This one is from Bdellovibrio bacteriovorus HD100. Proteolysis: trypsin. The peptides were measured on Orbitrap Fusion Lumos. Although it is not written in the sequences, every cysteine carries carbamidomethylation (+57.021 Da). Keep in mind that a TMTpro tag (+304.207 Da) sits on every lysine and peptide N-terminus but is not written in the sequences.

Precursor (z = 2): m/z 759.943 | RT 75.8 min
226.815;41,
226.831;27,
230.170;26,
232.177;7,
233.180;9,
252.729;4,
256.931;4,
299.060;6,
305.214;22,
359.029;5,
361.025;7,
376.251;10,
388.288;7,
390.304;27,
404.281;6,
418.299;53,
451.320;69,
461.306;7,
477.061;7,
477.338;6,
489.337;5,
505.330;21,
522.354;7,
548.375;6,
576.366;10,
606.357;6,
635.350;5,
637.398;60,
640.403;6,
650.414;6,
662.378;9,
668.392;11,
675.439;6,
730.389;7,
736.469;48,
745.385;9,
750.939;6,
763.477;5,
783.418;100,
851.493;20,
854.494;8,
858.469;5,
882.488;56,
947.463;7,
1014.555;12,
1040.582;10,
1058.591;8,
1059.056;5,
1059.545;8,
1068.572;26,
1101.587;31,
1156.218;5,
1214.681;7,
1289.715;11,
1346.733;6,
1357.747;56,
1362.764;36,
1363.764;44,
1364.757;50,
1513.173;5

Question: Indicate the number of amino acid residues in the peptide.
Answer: 7 amino acid residues.

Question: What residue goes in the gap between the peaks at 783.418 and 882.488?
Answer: The observed gap, 99.070, agrees with the residue mass of valine (V), 99.068.

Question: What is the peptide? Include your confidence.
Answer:
1. LSYDVWK, 99%

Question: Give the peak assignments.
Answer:
783.418 b4
451.320 y1
637.398 y2
882.488 b5
418.299 b1
736.469 y3
1101.587 y6
390.304 a1
1068.572 b6
305.214 cleaved tag
505.330 b2
851.493 y4
1014.555 y5
668.392 b3
854.494 a5
750.939 parent-H2O++
477.338 a2
640.403 a3

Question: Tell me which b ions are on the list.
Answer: b1, b2, b3, b4, b5 and b6.

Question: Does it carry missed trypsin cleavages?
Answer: No missed sites.

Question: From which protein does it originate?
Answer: Outer membrane protein beta-barrel domain-containing protein (Bd0756, Q6MPT5), residues 162 to 168.

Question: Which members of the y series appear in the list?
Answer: y1, y2, y3, y4, y5 and y6.